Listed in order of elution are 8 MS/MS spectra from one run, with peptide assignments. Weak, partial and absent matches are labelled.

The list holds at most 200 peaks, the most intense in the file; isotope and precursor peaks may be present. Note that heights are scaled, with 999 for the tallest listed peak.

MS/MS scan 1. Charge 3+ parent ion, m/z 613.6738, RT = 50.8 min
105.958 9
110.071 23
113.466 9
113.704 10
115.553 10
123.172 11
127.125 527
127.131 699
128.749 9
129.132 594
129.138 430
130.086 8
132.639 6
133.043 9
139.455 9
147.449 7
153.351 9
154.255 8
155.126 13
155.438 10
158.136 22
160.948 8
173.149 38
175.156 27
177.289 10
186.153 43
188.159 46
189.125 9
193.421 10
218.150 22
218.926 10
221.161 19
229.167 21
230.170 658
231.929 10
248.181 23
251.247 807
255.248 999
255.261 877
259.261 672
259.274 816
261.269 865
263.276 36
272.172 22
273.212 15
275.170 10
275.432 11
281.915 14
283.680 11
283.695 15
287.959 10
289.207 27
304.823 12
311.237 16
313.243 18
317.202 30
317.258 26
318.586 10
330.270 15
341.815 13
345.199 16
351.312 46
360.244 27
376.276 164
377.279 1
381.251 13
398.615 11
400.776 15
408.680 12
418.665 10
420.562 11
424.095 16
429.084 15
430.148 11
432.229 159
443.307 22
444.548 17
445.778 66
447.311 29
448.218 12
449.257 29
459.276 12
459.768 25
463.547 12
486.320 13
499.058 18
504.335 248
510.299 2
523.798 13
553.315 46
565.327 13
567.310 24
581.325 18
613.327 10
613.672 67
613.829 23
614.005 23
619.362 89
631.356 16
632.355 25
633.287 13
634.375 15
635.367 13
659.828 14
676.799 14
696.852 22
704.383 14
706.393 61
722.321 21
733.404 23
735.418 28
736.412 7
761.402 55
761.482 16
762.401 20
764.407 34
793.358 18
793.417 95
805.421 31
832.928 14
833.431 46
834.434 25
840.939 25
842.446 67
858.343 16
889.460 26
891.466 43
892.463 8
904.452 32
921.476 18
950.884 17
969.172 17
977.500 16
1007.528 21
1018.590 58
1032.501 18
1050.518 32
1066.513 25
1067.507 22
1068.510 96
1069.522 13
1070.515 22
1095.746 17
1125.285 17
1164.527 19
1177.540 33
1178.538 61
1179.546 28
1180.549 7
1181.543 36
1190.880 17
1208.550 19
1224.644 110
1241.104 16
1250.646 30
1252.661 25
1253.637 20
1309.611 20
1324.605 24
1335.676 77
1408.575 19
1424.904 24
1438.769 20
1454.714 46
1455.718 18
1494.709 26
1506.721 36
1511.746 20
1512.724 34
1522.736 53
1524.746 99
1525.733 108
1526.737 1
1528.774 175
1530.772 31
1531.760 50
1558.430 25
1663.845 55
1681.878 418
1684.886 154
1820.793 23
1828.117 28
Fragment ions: 376.276 [y1 +K(tmt)] | 447.311 [y2 +A] | 504.335 [y3 +G] | 619.362 [y4 +N(deam)] | 706.393 [y5 +S] | 793.417 [y6 +S] | 921.476 [y7 +Q] | 1050.518 [y8 +E] | 317.202 [b1 +(tmt)-S] | 432.229 [b2 +D] | 459.768 [b4++ +K(tmt)E] | 523.798 [b5++ +Q] | 567.310 [b6++ +S] | 1335.676 [b8 +SN(deam)] | 696.852 [b9++ +G] | 486.320 [y3-H2O] | 904.452 [y7-NH3] | 1032.501 [y8-H2O] | 659.828 [b8-NH3++] | 289.207 [a1] | 761.482 [a3] | 613.672 [precursor+++] | 230.170 [tag ion] | 127.125 [reporter] | 127.131 [reporter] | 129.132 [reporter] | 129.138 [reporter] | 377.279 [y1 iso1] | 614.005 [precursor+++ iso1]
Ranking:
1) (tmt)-SDK(tmt)EQSSN(deam)GAK(tmt) 0.90

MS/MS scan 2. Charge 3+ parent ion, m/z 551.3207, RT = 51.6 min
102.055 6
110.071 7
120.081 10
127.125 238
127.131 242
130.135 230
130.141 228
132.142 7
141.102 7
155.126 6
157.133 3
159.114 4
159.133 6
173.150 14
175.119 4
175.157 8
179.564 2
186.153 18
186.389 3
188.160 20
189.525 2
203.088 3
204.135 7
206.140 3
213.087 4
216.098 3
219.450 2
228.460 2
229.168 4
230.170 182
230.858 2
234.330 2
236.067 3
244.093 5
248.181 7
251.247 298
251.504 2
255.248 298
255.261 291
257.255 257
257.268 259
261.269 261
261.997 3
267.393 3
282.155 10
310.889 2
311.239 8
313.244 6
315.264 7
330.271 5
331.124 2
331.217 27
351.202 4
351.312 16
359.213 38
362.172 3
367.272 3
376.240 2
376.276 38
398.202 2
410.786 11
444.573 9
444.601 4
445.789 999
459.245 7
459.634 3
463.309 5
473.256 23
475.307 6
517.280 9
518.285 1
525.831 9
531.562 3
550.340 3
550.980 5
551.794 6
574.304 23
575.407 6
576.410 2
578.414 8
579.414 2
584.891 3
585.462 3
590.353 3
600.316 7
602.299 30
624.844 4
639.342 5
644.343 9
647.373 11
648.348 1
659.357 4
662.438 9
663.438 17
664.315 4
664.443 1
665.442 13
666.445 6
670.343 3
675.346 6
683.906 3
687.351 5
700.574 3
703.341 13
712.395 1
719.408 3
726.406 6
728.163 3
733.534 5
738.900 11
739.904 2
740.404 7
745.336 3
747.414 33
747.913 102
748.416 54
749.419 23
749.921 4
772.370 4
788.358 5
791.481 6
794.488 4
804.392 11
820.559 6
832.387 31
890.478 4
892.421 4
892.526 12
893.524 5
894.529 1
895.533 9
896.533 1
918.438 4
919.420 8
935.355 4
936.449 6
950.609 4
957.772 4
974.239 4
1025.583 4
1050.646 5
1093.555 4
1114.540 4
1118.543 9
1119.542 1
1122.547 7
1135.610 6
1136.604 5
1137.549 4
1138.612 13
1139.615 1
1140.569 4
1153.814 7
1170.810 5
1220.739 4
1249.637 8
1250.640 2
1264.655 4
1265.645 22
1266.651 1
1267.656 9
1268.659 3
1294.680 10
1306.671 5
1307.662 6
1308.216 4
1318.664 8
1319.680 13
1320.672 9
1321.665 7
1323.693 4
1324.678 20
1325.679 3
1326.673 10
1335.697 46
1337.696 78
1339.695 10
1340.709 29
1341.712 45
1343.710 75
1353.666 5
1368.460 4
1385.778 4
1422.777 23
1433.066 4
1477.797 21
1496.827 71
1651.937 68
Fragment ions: 376.276 [y1 +K(tmt)] | 733.534 [y2 +K(tmt)] | 367.272 [y2++] | 820.559 [y3 +S] | 410.786 [y3++] | 475.307 [y4++ +E] | 1050.646 [y5 +T] | 525.831 [y5++] | 590.353 [y6++ +E] | 647.373 [y7++ +N] | 359.213 [b1 +(tmt)-E] | 473.256 [b2 +N] | 602.299 [b3 +E] | 703.341 [b4 +T] | 832.387 [b5 +E] | 919.420 [b6 +S] | 331.217 [a1] | 574.304 [a3] | 675.346 [a4] | 804.392 [a5] | 1651.937 [precursor] | 102.055 [immonium E] | 230.170 [tag ion] | 127.125 [reporter] | 127.131 [reporter] | 130.135 [reporter] | 130.141 [reporter]
Ranking:
1) (tmt)-ENETESK(tmt)K(tmt) 0.85
2) another sequence or form 0.15

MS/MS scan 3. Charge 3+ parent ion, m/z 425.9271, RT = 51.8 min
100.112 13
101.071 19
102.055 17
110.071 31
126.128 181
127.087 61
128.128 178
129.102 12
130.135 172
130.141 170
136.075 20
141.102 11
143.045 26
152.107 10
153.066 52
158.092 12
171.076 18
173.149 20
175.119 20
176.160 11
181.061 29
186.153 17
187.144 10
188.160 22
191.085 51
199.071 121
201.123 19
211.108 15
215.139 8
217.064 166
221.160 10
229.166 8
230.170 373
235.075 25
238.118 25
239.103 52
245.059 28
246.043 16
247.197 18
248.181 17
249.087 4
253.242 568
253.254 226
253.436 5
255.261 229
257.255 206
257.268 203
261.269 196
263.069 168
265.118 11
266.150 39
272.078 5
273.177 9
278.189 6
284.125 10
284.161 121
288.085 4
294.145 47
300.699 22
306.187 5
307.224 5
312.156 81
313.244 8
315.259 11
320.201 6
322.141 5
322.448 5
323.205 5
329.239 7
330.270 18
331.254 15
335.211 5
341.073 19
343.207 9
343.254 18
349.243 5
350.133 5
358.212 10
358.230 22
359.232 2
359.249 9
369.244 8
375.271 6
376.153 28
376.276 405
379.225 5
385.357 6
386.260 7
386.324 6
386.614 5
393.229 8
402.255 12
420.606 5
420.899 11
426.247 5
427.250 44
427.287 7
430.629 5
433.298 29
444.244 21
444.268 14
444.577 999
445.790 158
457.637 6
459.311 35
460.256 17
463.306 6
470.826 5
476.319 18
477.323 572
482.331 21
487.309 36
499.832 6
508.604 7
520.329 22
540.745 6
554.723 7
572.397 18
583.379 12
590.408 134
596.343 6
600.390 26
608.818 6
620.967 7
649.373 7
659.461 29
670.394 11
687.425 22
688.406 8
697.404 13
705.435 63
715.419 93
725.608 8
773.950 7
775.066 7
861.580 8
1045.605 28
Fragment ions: none made
Ranking: no confident match

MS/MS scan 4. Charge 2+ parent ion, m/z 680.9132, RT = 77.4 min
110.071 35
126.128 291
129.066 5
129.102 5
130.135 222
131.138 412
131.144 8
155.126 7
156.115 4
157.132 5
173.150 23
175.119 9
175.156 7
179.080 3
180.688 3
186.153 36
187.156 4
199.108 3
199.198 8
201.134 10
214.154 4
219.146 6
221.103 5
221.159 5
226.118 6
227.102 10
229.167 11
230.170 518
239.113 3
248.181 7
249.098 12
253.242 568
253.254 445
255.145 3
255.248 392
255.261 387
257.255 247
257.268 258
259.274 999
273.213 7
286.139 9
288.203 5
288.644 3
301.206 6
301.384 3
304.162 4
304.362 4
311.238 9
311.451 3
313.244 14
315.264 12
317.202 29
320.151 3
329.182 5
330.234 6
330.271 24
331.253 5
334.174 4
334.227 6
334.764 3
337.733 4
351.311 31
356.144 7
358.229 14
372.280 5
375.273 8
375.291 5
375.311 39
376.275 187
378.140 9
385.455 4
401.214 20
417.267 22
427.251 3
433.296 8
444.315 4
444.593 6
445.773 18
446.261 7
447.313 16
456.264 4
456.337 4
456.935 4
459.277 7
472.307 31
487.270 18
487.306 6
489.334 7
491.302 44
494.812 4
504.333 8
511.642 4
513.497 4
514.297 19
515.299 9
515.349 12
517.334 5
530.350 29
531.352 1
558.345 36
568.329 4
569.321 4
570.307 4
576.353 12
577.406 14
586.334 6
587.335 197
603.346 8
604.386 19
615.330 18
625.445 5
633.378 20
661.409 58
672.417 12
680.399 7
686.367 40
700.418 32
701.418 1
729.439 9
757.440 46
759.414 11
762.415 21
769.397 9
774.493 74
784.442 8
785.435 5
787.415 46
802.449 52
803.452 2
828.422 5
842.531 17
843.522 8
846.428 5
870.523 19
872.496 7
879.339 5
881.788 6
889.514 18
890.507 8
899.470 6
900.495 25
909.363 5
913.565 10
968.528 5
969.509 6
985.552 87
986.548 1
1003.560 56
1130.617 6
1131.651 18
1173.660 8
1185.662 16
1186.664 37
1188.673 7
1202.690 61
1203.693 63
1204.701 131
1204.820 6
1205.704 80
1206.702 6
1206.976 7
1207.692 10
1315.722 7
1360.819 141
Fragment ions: 376.275 [y1 +K(tmt)] | 491.302 [y2 +D] | 604.386 [y3 +L] | 661.409 [y4 +G] | 774.493 [y5 +L] | 889.514 [y6 +D] | 1003.560 [y7 +N] | 472.307 [b2 +K(tmt)N] | 587.335 [b3 +D] | 700.418 [b4 +L] | 757.440 [b5 +G] | 870.523 [b6 +L] | 985.552 [b7 +D] | 872.496 [y6-NH3] | 569.321 [b3-H2O] | 570.307 [b3-NH3] | 427.251 [b6-NH3++] | 968.528 [b7-NH3] | 330.271 [a1] | 444.315 [a2] | 842.531 [a6] | 1360.819 [precursor] | 230.170 [tag ion] | 126.128 [reporter] | 130.135 [reporter] | 131.138 [reporter] | 131.144 [reporter] | 701.418 [b4 iso1] | 986.548 [b7 iso1]
Ranking:
1) K(tmt)NDLGLDK(tmt) 0.90

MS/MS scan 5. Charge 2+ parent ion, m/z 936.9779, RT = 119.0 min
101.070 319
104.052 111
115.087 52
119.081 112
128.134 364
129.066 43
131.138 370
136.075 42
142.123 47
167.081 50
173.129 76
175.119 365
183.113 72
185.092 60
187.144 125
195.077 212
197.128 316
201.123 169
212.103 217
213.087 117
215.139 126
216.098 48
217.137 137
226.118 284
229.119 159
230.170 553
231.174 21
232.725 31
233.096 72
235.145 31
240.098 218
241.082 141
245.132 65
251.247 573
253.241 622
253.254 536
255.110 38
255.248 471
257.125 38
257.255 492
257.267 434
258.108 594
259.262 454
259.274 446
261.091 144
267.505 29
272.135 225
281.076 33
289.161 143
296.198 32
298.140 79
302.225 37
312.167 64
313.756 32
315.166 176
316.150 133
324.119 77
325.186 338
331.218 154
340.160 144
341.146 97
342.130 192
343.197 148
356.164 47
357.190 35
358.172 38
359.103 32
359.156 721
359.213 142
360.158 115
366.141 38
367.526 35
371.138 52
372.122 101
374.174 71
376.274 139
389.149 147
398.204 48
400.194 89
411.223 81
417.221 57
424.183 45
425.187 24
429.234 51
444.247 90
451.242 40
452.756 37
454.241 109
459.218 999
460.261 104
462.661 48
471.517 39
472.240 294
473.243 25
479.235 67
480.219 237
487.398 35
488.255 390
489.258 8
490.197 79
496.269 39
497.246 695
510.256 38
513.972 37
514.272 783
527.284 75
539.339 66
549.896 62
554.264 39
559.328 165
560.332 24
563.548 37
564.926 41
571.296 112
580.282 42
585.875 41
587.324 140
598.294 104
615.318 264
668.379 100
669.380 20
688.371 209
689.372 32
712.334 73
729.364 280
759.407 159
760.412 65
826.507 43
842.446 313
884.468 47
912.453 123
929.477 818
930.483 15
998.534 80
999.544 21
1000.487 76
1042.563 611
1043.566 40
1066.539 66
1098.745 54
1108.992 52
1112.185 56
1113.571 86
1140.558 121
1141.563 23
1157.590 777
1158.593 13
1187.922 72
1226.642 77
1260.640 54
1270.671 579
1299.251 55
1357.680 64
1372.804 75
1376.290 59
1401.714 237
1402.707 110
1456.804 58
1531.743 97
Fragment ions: 175.119 [y1 +R] | 289.161 [y2 +N] | 417.221 [y3 +Q] | 514.272 [y4 +P] | 615.318 [y5 +T] | 729.364 [y6 +N] | 842.446 [y7 +L] | 929.477 [y8 +S] | 1042.563 [y9 +I] | 1157.590 [y10 +D] | 1270.671 [y11 +I] | 1401.714 [y12 +M] | 215.139 [b2 +IT] | 343.197 [b3 +Q] | 472.240 [b4 +E] | 272.135 [y2-NH3] | 400.194 [y3-NH3] | 497.246 [y4-NH3] | 598.294 [y5-NH3] | 712.334 [y6-NH3] | 912.453 [y8-NH3] | 1140.558 [y10-NH3] | 197.128 [b2-H2O] | 325.186 [b3-H2O] | 187.144 [a2] | 444.247 [a4] | 298.140 [internal DIS-H2O] | 315.166 [internal SLN] | 316.150 [internal DIS] | 340.160 [internal PQN] | 341.146 [internal TQE-H2O] | 356.164 [internal EMI-H2O] | 359.156 [internal TQE] | 360.158 [internal MID] | 371.138 [internal QEM-H2O] | 374.174 [internal EMI] | 389.149 [internal QEM] | 429.234 [internal IDIS] | 473.243 [internal MIDI] | 490.197 [internal TQEM] | 101.070 [immonium Q] | 104.052 [immonium M] | 128.134 [reporter] | 131.138 [reporter] | 930.483 [y8 iso1] | 1043.566 [y9 iso1] | 1141.563 [y10-NH3 iso1] | 1158.593 [y10 iso1] | 1402.707 [y12 iso1]
Ranking:
1) ITQEMIDISLNTPQNR 0.99

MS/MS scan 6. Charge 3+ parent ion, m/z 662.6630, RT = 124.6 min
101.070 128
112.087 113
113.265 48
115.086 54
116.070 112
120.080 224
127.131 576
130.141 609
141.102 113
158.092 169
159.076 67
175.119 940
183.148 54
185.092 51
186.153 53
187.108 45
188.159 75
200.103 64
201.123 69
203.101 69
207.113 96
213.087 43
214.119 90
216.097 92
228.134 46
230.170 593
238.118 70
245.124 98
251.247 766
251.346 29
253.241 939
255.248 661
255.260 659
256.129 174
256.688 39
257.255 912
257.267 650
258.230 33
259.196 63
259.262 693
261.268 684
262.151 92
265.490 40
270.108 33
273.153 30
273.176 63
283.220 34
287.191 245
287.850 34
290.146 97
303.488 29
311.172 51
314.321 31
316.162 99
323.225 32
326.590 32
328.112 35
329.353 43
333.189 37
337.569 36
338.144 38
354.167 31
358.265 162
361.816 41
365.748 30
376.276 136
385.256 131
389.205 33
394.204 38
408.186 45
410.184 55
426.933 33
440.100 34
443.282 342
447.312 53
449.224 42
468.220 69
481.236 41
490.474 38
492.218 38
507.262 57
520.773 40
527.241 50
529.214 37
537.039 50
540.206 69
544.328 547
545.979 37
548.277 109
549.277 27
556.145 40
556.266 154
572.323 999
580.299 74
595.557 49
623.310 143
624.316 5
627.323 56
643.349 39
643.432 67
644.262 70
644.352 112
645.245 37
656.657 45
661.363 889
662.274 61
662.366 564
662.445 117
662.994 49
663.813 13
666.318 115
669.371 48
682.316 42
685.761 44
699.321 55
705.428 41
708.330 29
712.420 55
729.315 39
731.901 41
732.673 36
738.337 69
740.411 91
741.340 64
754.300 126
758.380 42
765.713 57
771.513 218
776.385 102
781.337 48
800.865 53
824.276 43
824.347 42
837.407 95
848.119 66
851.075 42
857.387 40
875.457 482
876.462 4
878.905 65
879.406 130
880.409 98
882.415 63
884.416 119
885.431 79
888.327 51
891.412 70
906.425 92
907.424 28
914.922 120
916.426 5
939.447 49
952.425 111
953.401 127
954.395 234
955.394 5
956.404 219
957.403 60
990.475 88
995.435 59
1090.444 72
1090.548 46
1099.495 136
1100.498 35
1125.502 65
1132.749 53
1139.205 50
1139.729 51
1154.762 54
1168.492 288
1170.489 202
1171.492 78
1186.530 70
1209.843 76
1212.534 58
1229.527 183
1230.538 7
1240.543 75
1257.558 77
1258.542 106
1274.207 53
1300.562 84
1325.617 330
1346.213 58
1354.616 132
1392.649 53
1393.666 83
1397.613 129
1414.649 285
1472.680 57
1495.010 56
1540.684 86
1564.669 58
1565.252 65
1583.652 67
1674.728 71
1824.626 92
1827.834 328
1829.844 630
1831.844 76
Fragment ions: 175.119 [y1 +R] | 262.151 [y2 +S] | 333.189 [y3 +A] | 548.277 [y5 +SQ] | 776.385 [y7 +DL] | 875.457 [y8 +V] | 1414.649 [y13] | 800.865 [y15++ +GE] | 287.191 [b1 +(tmt)-G] | 443.282 [b3 +VG] | 572.323 [b4 +E] | 669.371 [b5 +P] | 740.411 [b6 +A] | 1325.617 [b11] | 158.092 [y1-NH3] | 245.124 [y2-NH3] | 316.162 [y3-NH3] | 643.349 [y6-H2O] | 758.380 [y7-H2O] | 995.435 [y9-NH3] | 1229.527 [y11-NH3] | 1300.562 [y12-NH3] | 699.321 [y13-NH3++] | 259.196 [a1] | 358.265 [a2] | 544.328 [a4] | 712.420 [a6] | 656.657 [precursor-H2O+++] | 238.118 [internal PAS-H2O] | 256.129 [internal PAS] | 540.206 [internal PASFD(na)] | 101.070 [immonium Q] | 112.087 [immonium R-NH3] | 120.080 [immonium F] | 230.170 [tag ion] | 127.131 [reporter] | 130.141 [reporter] | 549.277 [y5 iso1] | 876.462 [y8 iso1] | 1230.538 [y11-NH3 iso1]
Ranking:
1) (tmt)-GVGEPASFDVDLSQASR + a sodium ion in place of a proton (+21.982 Da) (site open) 0.90

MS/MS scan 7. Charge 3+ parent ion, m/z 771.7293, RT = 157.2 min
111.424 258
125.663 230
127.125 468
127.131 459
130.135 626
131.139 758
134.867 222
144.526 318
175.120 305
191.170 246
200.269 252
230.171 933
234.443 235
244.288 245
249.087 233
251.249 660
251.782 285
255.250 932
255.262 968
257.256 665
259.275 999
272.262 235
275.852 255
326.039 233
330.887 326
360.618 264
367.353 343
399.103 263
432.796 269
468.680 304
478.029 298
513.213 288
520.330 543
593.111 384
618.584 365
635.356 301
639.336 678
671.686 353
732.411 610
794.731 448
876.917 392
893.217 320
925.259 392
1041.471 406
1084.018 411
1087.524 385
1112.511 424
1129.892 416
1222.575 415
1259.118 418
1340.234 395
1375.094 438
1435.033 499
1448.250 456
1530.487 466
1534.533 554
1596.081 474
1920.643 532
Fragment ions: 520.330 [y3 +GSK(tmt)] | 635.356 [y4 +D] | 732.411 [y5 +P] | 639.336 [b3 +(tmt)-FFN(deam)] | 1041.471 [b7] | 1112.511 [b8 +A] | 230.171 [tag ion] | 127.125 [reporter] | 127.131 [reporter] | 130.135 [reporter] | 131.139 [reporter]
Ranking:
1) (tmt)-FFN(deam)SADEAIQDIPDGSK(tmt) 0.75
2) another sequence or form 0.25

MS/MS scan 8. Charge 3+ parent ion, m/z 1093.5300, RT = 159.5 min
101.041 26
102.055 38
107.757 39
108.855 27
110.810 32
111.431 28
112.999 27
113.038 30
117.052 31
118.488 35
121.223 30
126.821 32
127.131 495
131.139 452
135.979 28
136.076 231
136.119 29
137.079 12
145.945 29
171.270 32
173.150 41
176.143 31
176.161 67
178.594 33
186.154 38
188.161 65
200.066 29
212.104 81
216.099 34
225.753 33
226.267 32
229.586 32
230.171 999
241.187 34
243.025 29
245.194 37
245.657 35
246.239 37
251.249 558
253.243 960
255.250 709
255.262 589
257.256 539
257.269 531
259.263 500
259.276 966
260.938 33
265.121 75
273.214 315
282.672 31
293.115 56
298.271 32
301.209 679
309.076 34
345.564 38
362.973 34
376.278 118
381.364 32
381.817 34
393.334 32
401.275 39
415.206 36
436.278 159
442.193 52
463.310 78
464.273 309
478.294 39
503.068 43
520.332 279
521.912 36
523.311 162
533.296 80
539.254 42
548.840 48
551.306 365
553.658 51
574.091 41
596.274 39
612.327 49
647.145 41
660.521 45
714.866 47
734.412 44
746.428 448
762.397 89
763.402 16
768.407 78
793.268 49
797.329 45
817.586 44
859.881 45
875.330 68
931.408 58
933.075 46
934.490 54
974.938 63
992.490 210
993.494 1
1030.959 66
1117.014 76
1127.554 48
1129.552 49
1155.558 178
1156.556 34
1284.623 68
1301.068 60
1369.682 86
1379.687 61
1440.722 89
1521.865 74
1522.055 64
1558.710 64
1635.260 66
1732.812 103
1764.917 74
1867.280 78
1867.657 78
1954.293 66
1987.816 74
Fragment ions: 376.278 [y1 +K(tmt)] | 463.310 [y2 +S] | 520.332 [y3 +G] | 768.407 [y5 +PE(na)] | 301.209 [b1 +(tmt)-A] | 464.273 [b2 +Y] | 551.306 [b3 +S] | 762.397 [b5 +PN] | 992.490 [b7 +TE] | 1155.558 [b8 +Y] | 612.327 [y10-H2O++] | 533.296 [b3-H2O] | 273.214 [a1] | 436.278 [a2] | 523.311 [a3] | 734.412 [a5] | 1127.554 [a8] | 442.193 [internal PNTE] | 102.055 [immonium E] | 136.076 [immonium Y] | 230.171 [tag ion] | 127.131 [reporter] | 131.139 [reporter] | 137.079 [immonium Y iso1] | 763.402 [b5 iso1] | 993.494 [b7 iso1] | 1156.556 [b8 iso1]
Ranking:
1) (tmt)-AYSPNTEYVYEYEAQLATGMPEGSK(tmt) plus a sodium ion in place of a proton (+21.982 Da), site not determined 0.90

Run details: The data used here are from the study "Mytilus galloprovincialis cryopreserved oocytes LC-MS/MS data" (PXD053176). Sample: Mytilus galloprovincialis. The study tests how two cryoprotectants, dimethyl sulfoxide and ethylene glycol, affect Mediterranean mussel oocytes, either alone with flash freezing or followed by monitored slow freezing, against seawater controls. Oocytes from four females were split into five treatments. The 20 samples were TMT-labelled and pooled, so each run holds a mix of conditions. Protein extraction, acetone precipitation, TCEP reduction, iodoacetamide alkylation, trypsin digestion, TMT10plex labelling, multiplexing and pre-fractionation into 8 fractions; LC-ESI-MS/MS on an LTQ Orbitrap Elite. Sample conditions: material: oocytes; multiplexed conditions: seawater control, DMSO 1.5 M, ethylene glycol 1.5 M, each cryoprotectant with flash freezing or monitored slow freezing; fraction: 3. Proteolysis: trypsin. The mass spectrometer used for acquisition was LTQ Orbitrap Elite.